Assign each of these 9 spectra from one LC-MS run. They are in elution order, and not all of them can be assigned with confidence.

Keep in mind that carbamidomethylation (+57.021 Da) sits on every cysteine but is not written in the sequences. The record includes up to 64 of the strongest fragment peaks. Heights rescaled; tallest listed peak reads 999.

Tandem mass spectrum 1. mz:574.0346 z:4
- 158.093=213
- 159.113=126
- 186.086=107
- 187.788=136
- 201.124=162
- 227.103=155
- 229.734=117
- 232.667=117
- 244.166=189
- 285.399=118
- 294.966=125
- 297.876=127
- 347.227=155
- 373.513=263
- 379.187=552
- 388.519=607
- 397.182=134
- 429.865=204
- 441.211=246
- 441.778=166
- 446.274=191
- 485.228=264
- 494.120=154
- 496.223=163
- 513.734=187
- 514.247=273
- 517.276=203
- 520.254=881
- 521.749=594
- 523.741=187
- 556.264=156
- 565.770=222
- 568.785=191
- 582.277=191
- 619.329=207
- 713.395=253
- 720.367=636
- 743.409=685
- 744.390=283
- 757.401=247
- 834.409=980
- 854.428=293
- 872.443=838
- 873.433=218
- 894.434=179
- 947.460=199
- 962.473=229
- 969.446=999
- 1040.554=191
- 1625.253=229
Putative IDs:
1. CSHIKEVDSLDYNTTRQVK	40%
Annotation:
mz,ion
485.228,b8^2+
619.329,y10^2+
720.367,y12^2+
834.409,y14^2+
854.428,b7
969.446,b8

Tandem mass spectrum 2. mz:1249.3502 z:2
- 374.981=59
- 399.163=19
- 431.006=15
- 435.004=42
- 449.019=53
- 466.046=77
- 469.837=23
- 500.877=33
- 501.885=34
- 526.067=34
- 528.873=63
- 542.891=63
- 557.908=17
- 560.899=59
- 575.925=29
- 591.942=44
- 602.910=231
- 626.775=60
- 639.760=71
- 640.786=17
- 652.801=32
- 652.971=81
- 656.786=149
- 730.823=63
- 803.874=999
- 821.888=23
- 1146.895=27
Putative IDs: none found

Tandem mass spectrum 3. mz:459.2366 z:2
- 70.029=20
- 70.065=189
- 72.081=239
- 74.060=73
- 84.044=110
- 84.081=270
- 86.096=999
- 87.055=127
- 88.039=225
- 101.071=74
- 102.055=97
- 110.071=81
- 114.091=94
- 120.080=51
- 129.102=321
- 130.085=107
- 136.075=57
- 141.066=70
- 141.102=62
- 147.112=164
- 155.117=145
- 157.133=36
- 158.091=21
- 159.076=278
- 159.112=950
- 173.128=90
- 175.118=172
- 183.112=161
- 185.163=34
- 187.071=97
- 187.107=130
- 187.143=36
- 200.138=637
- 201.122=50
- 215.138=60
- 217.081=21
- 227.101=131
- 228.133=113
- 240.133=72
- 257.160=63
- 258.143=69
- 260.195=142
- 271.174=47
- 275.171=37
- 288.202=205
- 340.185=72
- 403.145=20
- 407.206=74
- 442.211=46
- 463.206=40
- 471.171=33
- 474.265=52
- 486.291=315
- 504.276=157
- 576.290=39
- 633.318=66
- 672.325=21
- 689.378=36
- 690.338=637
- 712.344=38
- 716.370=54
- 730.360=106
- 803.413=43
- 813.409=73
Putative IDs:
1. NLGESEIR	95%
Annotation:
mz,ion
84.044,imm(E-H2O)
86.096,imm(L/I)
87.055,a1
102.055,imm(E)
158.091,y1-NH3
175.118,y1
200.138,a2
228.133,b2
257.160,a3
271.174,y2-NH3
288.202,y2
403.145,GESE internal
504.276,y4
633.318,y5
672.325,y6-H2O
690.338,y6

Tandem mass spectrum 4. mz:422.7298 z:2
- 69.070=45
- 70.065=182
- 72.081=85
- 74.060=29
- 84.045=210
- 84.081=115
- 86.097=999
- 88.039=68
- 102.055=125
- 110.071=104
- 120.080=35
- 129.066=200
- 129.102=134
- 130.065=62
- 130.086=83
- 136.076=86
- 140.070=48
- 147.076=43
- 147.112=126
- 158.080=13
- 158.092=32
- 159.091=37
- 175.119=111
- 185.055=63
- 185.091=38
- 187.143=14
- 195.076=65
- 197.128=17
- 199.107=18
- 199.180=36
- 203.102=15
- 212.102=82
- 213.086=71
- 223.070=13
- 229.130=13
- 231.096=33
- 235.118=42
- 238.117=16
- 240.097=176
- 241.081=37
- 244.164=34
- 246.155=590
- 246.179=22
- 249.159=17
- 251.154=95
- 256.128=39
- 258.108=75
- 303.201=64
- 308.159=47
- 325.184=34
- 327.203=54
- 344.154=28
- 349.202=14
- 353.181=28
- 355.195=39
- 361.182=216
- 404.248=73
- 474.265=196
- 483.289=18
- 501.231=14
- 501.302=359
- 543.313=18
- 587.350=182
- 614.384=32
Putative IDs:
1. EQIIDAR	85%
Annotation:
mz,ion
84.045,imm(E-H2O)
86.097,imm(L/I)
88.039,imm(D)
102.055,a1
158.092,y1-NH3
175.119,y1
229.130,y2-NH3
240.097,b2-H2O
241.081,b2-NH3
246.155,y2
258.108,b2
344.154,y3-NH3
349.202,y6-H2O^2+
353.181,b3-H2O
361.182,y3
474.265,y4
587.350,y5

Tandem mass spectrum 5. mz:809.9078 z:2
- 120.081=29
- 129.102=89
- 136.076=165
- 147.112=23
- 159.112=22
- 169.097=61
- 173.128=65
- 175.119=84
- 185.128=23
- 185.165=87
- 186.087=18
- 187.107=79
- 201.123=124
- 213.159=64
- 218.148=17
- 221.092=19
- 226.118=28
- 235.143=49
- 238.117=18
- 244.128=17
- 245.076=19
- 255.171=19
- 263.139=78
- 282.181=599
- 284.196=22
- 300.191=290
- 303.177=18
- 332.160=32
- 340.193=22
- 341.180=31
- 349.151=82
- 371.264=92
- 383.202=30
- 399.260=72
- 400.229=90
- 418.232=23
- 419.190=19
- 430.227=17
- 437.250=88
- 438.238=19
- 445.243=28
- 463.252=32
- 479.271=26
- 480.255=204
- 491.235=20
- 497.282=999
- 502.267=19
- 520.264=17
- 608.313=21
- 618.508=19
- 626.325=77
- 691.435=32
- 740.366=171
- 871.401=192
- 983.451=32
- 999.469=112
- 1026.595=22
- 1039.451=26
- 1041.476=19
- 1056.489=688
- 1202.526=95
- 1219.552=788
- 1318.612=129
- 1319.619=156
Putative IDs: none found
Some peaks fit a peptide that may have been co-isolated: VSLVYGQMNEPPGAR [z=2] - y1 175.119, b2 187.107, b3 300.191, y3 303.177, b4 399.260, y4 400.229, y5 497.282, y6 626.325, y7 740.366, y9 999.469, y10 1056.489, y11 1219.552

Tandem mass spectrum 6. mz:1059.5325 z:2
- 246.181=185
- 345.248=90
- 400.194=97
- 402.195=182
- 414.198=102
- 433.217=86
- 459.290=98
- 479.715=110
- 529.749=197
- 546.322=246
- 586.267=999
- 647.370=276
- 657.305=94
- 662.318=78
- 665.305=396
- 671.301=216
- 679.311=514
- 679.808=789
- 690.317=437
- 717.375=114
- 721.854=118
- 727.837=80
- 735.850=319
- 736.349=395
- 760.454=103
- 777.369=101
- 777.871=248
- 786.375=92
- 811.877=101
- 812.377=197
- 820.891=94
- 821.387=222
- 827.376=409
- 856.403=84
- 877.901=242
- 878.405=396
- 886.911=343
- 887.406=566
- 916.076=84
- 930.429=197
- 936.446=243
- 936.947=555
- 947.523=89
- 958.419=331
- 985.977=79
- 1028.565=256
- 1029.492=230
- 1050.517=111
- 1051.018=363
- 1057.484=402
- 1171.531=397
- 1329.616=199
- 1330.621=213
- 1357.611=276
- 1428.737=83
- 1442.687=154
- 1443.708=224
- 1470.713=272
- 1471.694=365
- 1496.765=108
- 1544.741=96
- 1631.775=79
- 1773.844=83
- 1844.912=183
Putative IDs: none found

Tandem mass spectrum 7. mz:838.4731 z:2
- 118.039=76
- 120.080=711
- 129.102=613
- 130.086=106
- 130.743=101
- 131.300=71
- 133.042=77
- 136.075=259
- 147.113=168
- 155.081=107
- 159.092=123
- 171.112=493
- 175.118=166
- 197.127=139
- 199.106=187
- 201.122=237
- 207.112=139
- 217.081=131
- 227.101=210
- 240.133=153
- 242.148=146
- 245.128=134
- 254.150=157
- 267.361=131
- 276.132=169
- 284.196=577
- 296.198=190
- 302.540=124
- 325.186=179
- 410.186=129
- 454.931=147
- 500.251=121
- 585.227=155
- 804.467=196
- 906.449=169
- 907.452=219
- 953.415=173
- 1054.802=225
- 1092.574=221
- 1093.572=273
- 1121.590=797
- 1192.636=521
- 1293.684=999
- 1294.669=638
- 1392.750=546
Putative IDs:
1. VAIVTASTEGIGFAIAR	90%
Annotation:
mz,ion
120.080,imm(F)
171.112,b2
175.118,y1
201.122,VT internal
276.132,GFA internal
284.196,b3
804.467,y8
1121.590,y11
1192.636,y12
1293.684,y13
1392.750,y14

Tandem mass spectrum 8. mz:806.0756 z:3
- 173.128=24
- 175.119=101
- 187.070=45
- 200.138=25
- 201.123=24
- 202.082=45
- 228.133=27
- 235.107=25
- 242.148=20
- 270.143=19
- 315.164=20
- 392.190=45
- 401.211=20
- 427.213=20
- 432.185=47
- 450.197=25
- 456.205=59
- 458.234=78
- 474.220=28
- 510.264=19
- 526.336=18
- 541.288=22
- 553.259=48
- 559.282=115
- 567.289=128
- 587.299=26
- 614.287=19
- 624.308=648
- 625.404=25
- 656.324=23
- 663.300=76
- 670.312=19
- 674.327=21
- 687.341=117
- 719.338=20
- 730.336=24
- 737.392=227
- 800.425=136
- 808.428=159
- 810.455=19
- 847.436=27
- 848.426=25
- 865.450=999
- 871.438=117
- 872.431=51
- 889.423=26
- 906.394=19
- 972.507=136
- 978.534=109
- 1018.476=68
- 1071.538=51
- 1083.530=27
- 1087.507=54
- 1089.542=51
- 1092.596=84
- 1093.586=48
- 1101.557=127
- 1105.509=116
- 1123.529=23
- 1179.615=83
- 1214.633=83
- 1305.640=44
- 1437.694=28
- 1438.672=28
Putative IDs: none found

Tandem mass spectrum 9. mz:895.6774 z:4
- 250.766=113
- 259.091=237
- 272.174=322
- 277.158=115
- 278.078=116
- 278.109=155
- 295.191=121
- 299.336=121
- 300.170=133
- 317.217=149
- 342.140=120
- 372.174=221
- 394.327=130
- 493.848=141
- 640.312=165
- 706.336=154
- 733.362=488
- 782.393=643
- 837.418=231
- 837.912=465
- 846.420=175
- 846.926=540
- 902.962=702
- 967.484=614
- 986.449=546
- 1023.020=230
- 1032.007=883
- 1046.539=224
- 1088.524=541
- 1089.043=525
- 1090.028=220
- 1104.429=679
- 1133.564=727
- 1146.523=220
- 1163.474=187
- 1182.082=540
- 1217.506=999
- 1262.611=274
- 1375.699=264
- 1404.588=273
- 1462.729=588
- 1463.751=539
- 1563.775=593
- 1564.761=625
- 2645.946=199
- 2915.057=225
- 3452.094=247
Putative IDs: unassigned

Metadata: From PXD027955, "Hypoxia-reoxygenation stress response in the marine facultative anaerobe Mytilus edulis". Taxonomy: Mytilus edulis. Recorded for this sample: material: digestive gland mitochondria; extract: phosphoprotein enrichment; treatment: normoxic control. Digestion enzyme: trypsin. Measurements were performed with Q Exactive as the instrument.